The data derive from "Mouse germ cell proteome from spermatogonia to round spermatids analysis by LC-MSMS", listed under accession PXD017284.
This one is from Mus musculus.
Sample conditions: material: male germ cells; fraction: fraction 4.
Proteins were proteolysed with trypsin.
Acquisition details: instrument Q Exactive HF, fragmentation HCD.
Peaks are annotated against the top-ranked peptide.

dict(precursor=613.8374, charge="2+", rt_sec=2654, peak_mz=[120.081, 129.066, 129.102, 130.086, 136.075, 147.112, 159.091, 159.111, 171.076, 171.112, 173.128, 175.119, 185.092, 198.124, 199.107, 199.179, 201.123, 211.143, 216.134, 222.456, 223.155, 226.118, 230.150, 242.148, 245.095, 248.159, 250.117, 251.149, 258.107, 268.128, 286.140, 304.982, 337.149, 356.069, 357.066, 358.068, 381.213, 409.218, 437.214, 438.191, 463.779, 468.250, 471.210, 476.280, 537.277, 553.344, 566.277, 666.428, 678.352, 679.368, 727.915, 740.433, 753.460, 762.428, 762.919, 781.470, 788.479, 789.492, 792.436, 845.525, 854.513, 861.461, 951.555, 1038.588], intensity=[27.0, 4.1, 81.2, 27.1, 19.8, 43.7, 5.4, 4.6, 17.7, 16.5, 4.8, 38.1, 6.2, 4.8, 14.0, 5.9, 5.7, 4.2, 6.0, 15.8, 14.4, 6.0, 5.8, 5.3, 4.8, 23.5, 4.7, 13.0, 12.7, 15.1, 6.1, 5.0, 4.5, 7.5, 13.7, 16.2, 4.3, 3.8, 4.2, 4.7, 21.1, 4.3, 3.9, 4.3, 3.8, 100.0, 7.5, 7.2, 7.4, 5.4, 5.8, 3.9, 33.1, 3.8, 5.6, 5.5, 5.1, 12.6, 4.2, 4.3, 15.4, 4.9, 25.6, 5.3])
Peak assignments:
b2-H2O 171.076
y1 175.119
b3-H2O 258.107
int SPT-H2O 268.128
int SPT 286.140
y9 2+ 476.280
y5 553.344
y6 666.428
y7 753.460
y8 854.513
y9 951.555
y10 1038.588
Sequence: TSSPTSLPPLAR, probability 99%
Elemental formula: C53H91N15O18 | Calculated mass: 1225.6667 Da | Error: -5.2 ppm | Explained intensity: 34% | Protein match: Eukaryotic translation initiation factor 4 gamma 3 (Eif4g3, Q80XI3) | Position in protein: 265-276 | Organism: Mus musculus | Precursor neutral mass: 1225.660 Da | Residues the ladder does not order: T1-S2, P8-A11